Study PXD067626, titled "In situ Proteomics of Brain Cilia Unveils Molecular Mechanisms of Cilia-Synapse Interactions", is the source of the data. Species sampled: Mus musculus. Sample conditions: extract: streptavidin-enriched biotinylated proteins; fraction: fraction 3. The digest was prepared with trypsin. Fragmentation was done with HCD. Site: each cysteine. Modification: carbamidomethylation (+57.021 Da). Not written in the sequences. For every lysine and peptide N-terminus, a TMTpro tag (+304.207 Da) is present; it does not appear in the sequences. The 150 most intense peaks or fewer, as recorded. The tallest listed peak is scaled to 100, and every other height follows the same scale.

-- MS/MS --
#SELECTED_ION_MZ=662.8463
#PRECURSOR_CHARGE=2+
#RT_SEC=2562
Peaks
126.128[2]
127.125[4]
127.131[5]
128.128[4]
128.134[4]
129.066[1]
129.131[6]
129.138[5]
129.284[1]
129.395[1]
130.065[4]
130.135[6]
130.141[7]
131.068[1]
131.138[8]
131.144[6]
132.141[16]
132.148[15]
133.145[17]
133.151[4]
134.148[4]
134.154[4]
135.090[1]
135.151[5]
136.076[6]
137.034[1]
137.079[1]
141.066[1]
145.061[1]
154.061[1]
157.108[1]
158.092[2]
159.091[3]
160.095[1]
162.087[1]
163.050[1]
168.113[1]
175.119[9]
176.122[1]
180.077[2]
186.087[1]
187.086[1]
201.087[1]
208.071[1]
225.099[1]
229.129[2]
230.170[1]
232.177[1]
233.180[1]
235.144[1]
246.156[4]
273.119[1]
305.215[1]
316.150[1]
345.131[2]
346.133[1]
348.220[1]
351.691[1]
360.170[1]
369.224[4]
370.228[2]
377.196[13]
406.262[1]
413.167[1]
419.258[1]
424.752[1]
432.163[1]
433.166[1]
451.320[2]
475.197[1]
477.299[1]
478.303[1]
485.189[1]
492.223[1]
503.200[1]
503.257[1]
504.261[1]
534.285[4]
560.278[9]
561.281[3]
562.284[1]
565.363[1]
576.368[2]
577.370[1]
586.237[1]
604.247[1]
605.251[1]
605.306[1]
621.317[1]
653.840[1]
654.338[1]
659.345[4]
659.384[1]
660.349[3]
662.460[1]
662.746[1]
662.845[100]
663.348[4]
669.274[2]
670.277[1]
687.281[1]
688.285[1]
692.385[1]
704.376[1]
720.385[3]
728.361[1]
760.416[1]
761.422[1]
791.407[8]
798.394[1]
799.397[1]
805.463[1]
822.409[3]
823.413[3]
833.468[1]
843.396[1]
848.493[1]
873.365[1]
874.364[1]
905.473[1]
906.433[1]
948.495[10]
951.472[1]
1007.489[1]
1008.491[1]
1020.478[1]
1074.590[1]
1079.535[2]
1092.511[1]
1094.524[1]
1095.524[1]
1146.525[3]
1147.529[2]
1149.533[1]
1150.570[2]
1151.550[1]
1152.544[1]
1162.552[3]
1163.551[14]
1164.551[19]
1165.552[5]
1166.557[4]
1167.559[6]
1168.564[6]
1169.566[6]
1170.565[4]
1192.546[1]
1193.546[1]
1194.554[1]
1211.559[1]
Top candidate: NDSVLDMAR
Confidence in the match: 0.99
Elemental formula: C48[13C]7H94N14[15N]2O19S; Theoretical neutral mass: 1323.6777 Da; Backbone bonds with an ion: 8 of 8; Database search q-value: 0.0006; From protein: Dual E2 ubiquitin-conjugating enzyme/E3 ubiquitin-protein ligase BIRC6 (Birc6, O88738)
Labelled peaks:
| m/z | ion |
|---|---|
| 662.845 | parent^2 |
| 133.145 | reporter ion |
| 132.141 | reporter ion |
| 132.148 | reporter ion |
| 377.196 | y3 |
| 948.495 | b6 |
| 175.119 | y1 |
| 131.138 | reporter ion |
| 791.407 | y7 |
| 130.141 | reporter ion |
| 131.144 | reporter ion |
| 129.131 | reporter ion |
| 130.135 | reporter ion |
| 135.151 | reporter ion |
| 129.138 | reporter ion |
| 127.131 | reporter ion |
| 128.134 | reporter ion |
| 127.125 | reporter ion |
| 128.128 | reporter ion |
| 663.348 | parent^2 M+1 |
| 134.148 | reporter ion |
| 134.154 | reporter ion |
| 133.151 | reporter ion |
| 534.285 | b2 |
| 246.156 | y2 |
| 720.385 | b4 |
| 126.128 | reporter ion |
| 158.092 | y1-NH3 |
| 229.129 | y2-NH3 |
| 1079.535 | b7 |
| 1150.570 | b8 |
| 621.317 | b3 |
| 833.468 | b5 |
| 906.433 | y8 |
| 305.215 | cleaved tag |
| 653.840 | parent-H2O^2 |
| 419.258 | b1 |
| 654.338 | parent-H2O^2 M+1 |
| 360.170 | y3-NH3 |
| 704.376 | y6 |
| 492.223 | y4 |
| 692.385 | a4 |
| 176.122 | y1 M+1 |
| 157.108 | y1-H2O |
| 475.197 | y4-NH3 |
| 605.306 | y5 |